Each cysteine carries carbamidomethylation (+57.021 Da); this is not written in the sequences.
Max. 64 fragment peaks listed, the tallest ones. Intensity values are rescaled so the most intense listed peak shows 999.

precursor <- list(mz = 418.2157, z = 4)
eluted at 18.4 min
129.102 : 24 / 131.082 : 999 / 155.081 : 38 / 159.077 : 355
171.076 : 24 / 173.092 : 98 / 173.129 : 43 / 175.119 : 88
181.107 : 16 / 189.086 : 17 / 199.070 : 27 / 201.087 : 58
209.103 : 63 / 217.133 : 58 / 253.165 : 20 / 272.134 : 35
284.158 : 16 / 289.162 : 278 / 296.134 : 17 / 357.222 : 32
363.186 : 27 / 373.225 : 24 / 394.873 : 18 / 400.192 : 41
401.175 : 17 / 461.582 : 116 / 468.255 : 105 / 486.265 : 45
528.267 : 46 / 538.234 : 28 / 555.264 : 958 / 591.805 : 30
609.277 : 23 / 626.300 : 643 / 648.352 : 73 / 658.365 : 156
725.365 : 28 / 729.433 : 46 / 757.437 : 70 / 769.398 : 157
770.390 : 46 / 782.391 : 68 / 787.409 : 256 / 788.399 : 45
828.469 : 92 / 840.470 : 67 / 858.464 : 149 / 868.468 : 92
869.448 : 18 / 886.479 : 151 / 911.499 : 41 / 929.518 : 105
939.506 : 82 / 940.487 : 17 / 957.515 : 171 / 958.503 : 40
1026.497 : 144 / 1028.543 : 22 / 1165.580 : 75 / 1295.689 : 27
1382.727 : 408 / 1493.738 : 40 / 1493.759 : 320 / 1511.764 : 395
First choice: SAESIRPFGVAHENR, firm, 99%
Chemical formula: C71H112N24O23 | Calculated monoisotopic mass: 1668.8332 Da | Precursor error: +0.3 ppm | Share of listed intensity explained: 71% | Bonds covered: 12 of 14 | Protein: E3 ubiquitin-protein ligase (SMACR_02955, A0A8S8ZUU7) | Location: 1424-1438 | Organism: Sordaria macrospora | Measured neutral mass: 1668.834 Da
Annotation: a2 131.08, y4 555.26, y5 626.30, y12 1382.73, y13 1511.76, b2 159.08, y13-18 1493.76, y2 289.16, y9 1026.50, y12^3 461.58, internal AE-28 173.09, y1 175.12, y10-17 1165.58, y11^2 648.35, y7 782.39, internal AH 209.10, internal AE 201.09, y14^3 528.27, internal ESIR 486.27, y3-18 400.19, y2-17 272.13, internal SIR 357.22, y10^2 591.81, y6 725.37, y4-17 538.23, y6^2 363.19, y11 1295.69, y5-17 609.28, y10^3 394.87, y3-17 401.18, internal AH-28 181.11

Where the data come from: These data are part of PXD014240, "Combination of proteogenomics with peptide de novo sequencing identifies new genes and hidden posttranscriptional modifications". Sample species: Sordaria macrospora. The enzyme used for digestion was trypsin.